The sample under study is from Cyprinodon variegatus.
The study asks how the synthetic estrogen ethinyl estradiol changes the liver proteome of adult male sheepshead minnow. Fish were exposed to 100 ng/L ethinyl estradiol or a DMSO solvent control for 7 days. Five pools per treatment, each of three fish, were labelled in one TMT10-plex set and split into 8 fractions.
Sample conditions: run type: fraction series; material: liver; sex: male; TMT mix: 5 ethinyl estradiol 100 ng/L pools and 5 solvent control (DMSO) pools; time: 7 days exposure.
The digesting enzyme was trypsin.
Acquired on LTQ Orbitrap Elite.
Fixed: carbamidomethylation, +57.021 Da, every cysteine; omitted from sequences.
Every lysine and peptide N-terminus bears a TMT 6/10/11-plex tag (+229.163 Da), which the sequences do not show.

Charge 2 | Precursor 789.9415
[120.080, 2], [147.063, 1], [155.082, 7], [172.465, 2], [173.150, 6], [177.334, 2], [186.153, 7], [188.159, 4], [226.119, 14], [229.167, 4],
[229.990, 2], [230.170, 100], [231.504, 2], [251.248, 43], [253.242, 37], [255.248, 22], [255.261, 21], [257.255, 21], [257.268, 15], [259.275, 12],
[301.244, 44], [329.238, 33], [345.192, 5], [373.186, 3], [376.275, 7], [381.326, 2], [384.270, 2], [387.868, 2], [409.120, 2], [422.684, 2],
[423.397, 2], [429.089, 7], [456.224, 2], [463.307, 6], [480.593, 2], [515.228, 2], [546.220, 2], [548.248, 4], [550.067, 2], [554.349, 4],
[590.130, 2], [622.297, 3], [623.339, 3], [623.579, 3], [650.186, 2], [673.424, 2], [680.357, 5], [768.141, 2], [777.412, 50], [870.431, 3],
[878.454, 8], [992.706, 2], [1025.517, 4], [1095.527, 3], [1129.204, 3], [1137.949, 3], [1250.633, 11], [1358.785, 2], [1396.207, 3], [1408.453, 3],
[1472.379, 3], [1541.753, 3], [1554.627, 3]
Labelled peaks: 376.275 y1, 463.307 y2, 623.339 y3, 680.357 y4, 777.412 y5, 878.454 y6, 1025.517 y7, 1250.633 y10, 329.238 b1, 554.349 b4, 301.244 a1, 226.119 int(PGA), 373.186 int(PGAF), 120.080 F immonium, 230.170 whole tag
Likeliest peptide: VPGAFTPGCSK
P(correct): 99%
Formula: C65[13C]8H117N15[15N]2O19S
Bonds covered: 8 of 10
Species: Cyprinodon variegatus
Observed mass: 1577.868 Da
Cleavage: one end was not made by the enzyme
Residues the ladder does not order: P2-A4